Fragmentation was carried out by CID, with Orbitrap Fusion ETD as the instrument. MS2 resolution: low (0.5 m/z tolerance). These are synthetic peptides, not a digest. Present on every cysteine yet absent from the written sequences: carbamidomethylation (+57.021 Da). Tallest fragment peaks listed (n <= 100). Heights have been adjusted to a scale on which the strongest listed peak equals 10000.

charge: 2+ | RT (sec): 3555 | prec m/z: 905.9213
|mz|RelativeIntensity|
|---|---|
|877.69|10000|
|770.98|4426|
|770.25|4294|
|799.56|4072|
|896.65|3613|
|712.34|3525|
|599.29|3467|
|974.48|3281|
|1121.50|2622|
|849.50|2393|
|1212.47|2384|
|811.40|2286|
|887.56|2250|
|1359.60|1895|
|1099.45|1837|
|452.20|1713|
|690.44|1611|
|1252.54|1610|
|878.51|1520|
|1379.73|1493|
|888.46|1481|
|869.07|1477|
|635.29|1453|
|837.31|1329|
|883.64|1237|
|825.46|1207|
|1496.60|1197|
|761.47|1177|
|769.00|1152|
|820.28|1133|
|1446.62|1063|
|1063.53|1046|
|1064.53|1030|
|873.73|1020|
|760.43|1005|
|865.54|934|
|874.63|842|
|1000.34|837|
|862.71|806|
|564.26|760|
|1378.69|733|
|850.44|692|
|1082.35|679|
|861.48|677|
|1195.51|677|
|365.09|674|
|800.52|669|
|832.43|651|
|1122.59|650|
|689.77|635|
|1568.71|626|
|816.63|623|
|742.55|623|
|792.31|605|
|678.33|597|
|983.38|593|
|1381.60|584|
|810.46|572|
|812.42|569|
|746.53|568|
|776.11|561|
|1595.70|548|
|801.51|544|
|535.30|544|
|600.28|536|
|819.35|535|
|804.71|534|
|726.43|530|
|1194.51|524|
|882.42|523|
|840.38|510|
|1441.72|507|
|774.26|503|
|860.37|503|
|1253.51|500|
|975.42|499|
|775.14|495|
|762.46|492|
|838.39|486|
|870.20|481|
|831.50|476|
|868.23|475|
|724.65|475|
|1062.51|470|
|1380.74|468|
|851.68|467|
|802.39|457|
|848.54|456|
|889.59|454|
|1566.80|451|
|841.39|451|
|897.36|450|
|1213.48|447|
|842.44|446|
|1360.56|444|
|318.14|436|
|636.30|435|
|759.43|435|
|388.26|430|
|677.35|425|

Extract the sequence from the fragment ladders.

For precursor m/z 905.9213 and charge 2+: neutral mass 1809.828 Da.

y series read C-terminus first; origin at water plus a proton (19.018):
y? 365.09: +346.07 = a gap that may be C(+57.02) + W (this step gives no order)
y? 452.20: +87.11 = S
y? 599.29: +147.09 = F
y? 712.34: +113.05 = L/I
y? 811.40: +99.06 = V
y? 974.48: +163.08 = Y
y? 1121.50: +147.02 = F
y? 1252.54: +131.04 = M
y? 1381.60: +129.06 = E
y? 1496.60: +115.00 = D
y? 1595.70: +99.10 = V
Mass difference, last y ion to MH+: 215.14 = a gap that may be K/Q + S, or N + T (this step gives no order)

Here is the b series, read from the N-terminus and starting from a proton (1.007):
b? 690.44: +689.43 = a stretch of undetermined residues
b? 837.31: +146.87 = F
b? 1000.34: +163.03 = Y
b? 1099.45: +99.11 = V
b? 1212.47: +113.02 = L/I
b? 1359.60: +147.13 = F
b? 1446.62: +87.02 = S
From the final b ion to the whole peptide (MH+ minus water): 346.20 = a gap that may be C(+57.02) + W (this step gives no order)

Putting the steps together: [215.14]VDEMFYVLFS[346.07]. This is not a full sequence. Any L could be I.

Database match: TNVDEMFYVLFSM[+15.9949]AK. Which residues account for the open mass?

215.14 Da is TN, whose residues add up to 215.091.
346.07 Da is M[+15.9949]AK, whose residues add up to 346.167.
Calculated mass 1809.832 Da; observed 1809.828 Da.

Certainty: 0.99
Peak assignments: y3 (365.09), y4 (452.20), y5 (599.29), y6 (712.34), y7 (811.40), y8 (974.48), y9 (1121.50), y10 (1252.54), y11 (1381.60), y12 (1496.60), y13 (1595.70), b6 (690.44), b7 (837.31), b8 (1000.34), b9 (1099.45), b10 (1212.47), b11 (1359.60), b12 (1446.62), b7-H2O (819.35), b7-NH3 (820.28), b8-NH3 (983.38), b9-NH3 (1082.35), b10-H2O (1194.51), b10-NH3 (1195.51), p-H2O²⁺ (896.65), y5 iso1 (600.28), y7 iso1 (812.42), b7 iso1 (838.39), y8 iso1 (975.42), y9 iso1 (1122.59), b10 iso1 (1213.48), y10 iso1 (1253.51), b11 iso1 (1360.56)